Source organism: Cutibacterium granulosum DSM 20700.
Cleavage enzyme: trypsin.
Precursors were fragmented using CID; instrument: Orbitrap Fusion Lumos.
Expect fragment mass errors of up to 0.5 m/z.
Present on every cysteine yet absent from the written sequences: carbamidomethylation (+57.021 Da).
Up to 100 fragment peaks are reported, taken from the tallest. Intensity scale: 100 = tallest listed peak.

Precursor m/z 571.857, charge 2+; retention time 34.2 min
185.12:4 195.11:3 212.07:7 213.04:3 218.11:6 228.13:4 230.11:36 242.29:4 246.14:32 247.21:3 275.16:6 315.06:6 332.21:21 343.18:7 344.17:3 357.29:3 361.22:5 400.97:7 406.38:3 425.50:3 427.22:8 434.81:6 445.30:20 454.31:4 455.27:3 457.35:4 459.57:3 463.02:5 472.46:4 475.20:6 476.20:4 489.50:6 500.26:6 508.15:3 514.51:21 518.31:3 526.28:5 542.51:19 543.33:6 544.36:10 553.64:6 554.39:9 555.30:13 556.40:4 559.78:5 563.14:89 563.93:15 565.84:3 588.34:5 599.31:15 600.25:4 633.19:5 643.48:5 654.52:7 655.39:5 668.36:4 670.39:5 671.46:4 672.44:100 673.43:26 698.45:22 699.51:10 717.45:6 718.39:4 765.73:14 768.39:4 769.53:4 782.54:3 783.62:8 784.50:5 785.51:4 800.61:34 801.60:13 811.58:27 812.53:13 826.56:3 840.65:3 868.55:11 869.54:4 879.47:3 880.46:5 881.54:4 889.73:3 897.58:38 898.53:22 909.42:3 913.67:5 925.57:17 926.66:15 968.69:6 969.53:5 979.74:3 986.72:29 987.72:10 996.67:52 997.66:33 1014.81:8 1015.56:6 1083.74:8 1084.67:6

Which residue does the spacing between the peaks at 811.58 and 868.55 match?
Gap of 56.97 observed, consistent with residue mass 57.02 for glycine (G).

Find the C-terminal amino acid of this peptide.
Lysine [K].

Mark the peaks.
218.11 y2+, 275.16 y3+, 332.21 y4+, 445.30 y5+, 544.36 y6+, 643.48 y7+, 986.72 y10+, 500.26 b4+, 599.31 b5+, 698.45 b6+, 811.58 b7+, 868.55 b8+, 925.57 b9+, 996.67 b10+, 563.14 precursor-H2O++, 600.25 b5+ 13C, 699.51 b6+ 13C, 812.53 b7+ 13C, 869.54 b8+ 13C, 987.72 y10+ 13C, 997.66 b10+ 13C

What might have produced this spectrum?
RPFVVVLGGAK [almost certain, 99%]

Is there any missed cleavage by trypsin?
No missed sites.